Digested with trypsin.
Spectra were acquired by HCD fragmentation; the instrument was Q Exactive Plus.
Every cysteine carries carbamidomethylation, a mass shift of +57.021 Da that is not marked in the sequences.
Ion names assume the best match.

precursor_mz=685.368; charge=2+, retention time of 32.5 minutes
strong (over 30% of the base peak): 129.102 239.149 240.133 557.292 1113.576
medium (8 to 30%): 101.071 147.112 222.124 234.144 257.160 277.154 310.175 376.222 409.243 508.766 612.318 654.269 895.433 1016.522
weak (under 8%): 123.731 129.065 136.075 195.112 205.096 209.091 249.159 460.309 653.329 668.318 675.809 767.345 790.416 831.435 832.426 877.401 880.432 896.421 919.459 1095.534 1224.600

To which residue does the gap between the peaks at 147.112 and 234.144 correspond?
That is a gap of 87.032, so it matches serine (S) (residue mass 87.032).

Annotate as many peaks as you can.
y1 +K (147.112), y2 +S (234.144), y4 +LL (460.309), y9 (1016.522), y9++ (508.766), y10 +P (1113.576), y10++ (557.292), b2 +KQ (257.160), b11++ (612.318), y1-H2O (129.102), y11-NH3 (1224.600), b2-H2O (239.149), b2-NH3 (240.133), internal-PP (195.112), internal-PPESQD (654.269), Q immonium (101.071)

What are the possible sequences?
KQPPESQDLLSK (99%)

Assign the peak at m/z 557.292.
You are looking at y10++ at m/z 557.292, which corresponds to the last 10 residues (PPESQDLLSK), charge 2+.

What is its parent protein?
Uncharacterized protein (Mp_5g06930, A0AAF6BFR5), residues 213 to 224 (shared; other genes: 1).

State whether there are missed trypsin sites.
1, after K1.